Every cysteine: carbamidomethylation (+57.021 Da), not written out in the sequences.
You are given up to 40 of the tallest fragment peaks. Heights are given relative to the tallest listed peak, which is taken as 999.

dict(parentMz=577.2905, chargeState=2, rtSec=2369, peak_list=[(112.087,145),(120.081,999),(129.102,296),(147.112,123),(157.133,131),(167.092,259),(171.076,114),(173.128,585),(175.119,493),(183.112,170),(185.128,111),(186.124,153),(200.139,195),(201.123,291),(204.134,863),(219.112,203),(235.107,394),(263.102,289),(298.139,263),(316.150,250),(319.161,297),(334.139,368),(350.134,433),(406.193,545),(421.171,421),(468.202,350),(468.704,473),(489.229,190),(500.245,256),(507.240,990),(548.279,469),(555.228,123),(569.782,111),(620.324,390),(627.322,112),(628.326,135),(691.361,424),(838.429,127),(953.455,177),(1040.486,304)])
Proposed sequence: ISDFAITSDGK, 0.99
PTMs: none | Elemental formula: C50H80N12O19 | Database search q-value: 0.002 | Species: Mus musculus | Measured neutral mass: 1152.566 Da | Specificity: one end was not made by the enzyme | Order not shown by the fragments: none
Peaks accounted for:
Imm-F 120.081
y5 507.240
y2 204.134
a2 173.128
y4 406.193
internal-SDF 350.134
y7 691.361
internal-SDFA 421.171
internal-DF-CO 235.107
y6 620.324
internal-DFA 334.139
y10 1040.486
y3 319.161
y1-H2O 129.102
b2 201.123
internal-DF 263.102
b3-H2O 298.139
b3 316.150
internal-FA 219.112
y5-H2O 489.229
y9 953.455
b2-H2O 183.112
y2-H2O 186.124
internal-AI-CO 157.133
y8 838.429
y1 147.112
internal-AI 185.128

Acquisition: Taxonomy: Mus musculus. The sample: strain: CD1; material: plasma; extract: heparin-bound fraction; health: normal pancreas. Proteins were cut into peptides with trypsin. Acquired on Q Exactive.